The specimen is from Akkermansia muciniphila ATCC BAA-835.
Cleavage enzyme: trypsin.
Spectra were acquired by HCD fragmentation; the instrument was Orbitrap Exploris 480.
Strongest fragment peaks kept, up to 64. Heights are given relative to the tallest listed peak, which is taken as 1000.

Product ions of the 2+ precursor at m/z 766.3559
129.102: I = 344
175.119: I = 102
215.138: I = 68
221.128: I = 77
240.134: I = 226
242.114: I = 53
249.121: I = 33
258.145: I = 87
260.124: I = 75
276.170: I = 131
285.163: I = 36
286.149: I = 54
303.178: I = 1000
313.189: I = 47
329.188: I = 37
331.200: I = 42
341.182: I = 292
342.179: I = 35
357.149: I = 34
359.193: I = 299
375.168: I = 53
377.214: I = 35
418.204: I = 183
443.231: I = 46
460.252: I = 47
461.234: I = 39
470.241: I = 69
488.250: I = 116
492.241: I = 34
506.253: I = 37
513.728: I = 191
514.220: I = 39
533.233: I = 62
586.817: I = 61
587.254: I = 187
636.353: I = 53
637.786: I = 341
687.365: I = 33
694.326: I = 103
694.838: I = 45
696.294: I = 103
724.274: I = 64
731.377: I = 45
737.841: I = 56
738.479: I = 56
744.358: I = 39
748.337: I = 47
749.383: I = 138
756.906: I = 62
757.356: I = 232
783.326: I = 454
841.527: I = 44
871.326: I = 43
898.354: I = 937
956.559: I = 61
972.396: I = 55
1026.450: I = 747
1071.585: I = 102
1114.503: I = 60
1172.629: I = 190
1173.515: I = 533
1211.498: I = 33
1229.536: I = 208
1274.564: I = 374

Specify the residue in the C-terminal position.
Arginine [R].

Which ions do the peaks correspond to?
* 303.178 = y2+
* 898.354 = y7+
* 1026.450 = y8+
* 1173.515 = y9+
* 783.326 = y6+
* 1274.564 = y10+
* 637.786 = y10++
* 359.193 = b4+
* 341.182 = b4-H2O+
* 757.356 = prec-H2O++
* 240.134 = b3-H2O+
* 1229.536 = b11+
* 513.728 = y8++
* 418.204 = y3+
* 749.383 = b7+
* 276.170 = int FK
* 488.250 = b5-H2O+
* 696.294 = y5+
* 694.326 = y11++
* 175.119 = y1+
* 258.145 = b3+
* 221.128 = int TF-CO
* 215.138 = int IT
* 533.233 = y4+
* 1114.503 = b10+
* 737.841 = y12++
* 286.149 = y2-NH3+
* 731.377 = b7-H2O+
* 331.200 = a4+
* 249.121 = int TF

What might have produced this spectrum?
GSITFKDSYDDQR, 0.99

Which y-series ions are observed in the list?
y1, y2, y3, y4, y5, y6, y7, y8, y9, y10, y11 and y12.

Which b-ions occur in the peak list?
b3, b4, b7, b10 and b11.

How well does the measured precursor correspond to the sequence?
theoretical_mz=766.3548; error=+1.4 ppm.